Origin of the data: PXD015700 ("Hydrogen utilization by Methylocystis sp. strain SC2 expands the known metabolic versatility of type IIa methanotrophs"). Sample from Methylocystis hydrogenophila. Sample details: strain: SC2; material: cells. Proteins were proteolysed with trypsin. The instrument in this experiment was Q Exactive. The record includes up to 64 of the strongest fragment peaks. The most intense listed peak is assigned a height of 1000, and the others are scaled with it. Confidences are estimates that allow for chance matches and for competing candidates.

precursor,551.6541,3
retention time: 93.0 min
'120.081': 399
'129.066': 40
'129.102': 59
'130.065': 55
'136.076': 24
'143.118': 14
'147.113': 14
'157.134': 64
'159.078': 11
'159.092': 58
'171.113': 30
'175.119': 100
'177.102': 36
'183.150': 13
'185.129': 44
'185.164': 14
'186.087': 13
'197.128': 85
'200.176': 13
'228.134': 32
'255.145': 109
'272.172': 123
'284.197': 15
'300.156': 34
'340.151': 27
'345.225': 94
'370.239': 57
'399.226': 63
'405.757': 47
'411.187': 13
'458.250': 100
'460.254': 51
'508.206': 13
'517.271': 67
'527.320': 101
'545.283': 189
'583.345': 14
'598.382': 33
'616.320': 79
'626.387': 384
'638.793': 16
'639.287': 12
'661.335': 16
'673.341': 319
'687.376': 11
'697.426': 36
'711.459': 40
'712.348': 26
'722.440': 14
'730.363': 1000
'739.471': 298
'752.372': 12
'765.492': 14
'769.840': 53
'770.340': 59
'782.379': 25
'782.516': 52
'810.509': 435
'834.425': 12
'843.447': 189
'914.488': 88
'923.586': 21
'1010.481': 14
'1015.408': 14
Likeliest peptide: KVDALVLALGGASWPR, probability 99%
Molecular formula: C76H125N21O20; Matched intensity: 76%; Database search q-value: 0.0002; Neutral mass: 1651.940 Da
Ions assigned:
'120.081': 399 ?
'129.066': 40 GA internal
'129.102': 59 ?
'130.065': 55 ?
'136.076': 24 ?
'143.118': 14 LG-CO internal
'147.113': 14 ?
'157.134': 64 AL-CO internal
'159.078': 11 AS internal
'159.092': 58 Imm-W
'171.113': 30 LG internal
'175.119': 100 y1
'177.102': 36 ?
'183.150': 13 ?
'185.129': 44 AL internal
'185.164': 14 ?
'186.087': 13 GGA internal
'197.128': 85 ?
'200.176': 13 a2
'228.134': 32 LGG internal
'255.145': 109 y2-NH3
'272.172': 123 y2
'284.197': 15 ALV internal
'300.156': 34 DAL internal
'340.151': 27 ?
'345.225': 94 ?
'370.239': 57 b7(2+)
'399.226': 63 VDAL internal
'405.757': 47 b8(2+)
'411.187': 13 ?
'458.250': 100 y3
'460.254': 51 ?
'508.206': 13 ?
'517.271': 67 ?
'527.320': 101 b5
'545.283': 189 y4
'583.345': 14 ?
'598.382': 33 ?
'616.320': 79 y5
'626.387': 384 b6
'638.793': 16 ?
'639.287': 12 ?
'661.335': 16 ?
'673.341': 319 y6
'687.376': 11 ?
'697.426': 36 ?
'711.459': 40 ?
'712.348': 26 y7-H2O
'722.440': 14 b7-NH3
'730.363': 1000 y7
'739.471': 298 b7
'752.372': 12 ?
'765.492': 14 ?
'769.840': 53 ?
'770.340': 59 ?
'782.379': 25 ?
'782.516': 52 a8
'810.509': 435 b8
'834.425': 12 ?
'843.447': 189 y8
'914.488': 88 y9
'923.586': 21 b9
'1010.481': 14 ?
'1015.408': 14 ?